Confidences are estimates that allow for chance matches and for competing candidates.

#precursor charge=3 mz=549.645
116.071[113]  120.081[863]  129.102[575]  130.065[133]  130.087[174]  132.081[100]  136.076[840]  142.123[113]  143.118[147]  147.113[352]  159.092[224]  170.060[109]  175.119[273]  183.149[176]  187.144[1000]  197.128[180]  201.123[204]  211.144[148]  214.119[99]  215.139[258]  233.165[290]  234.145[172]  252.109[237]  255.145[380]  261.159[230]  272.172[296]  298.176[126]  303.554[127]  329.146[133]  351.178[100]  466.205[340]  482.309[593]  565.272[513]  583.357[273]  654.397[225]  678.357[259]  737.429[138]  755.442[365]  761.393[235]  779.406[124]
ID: HNVDVLTLTATPIPR, 99%
Calculated mass: 1645.9152 Da; Explained intensity: 40%; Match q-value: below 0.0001; Order taken from the database: H1-N2, P12-I13
Labelled peaks:
482.309 → y4
565.272 → b5
255.145 → y2-NH3
755.442 → y7
466.205 → b4
272.172 → y2
175.119 → y1
583.357 → y5
678.357 → b6
252.109 → b2
761.393 → b7-H2O
654.397 → y6
737.429 → y7-H2O
329.146 → internal-NVD
779.406 → b7
351.178 → b3

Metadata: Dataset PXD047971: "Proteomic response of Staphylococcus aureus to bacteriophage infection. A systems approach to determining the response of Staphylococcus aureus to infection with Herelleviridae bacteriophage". The sample under study is from Staphylococcus aureus. Conditions of this sample: strain: SA191REV (sequence type 239); material: cells; medium: LB. Digestion protease: trypsin. MS used: Q Exactive HF.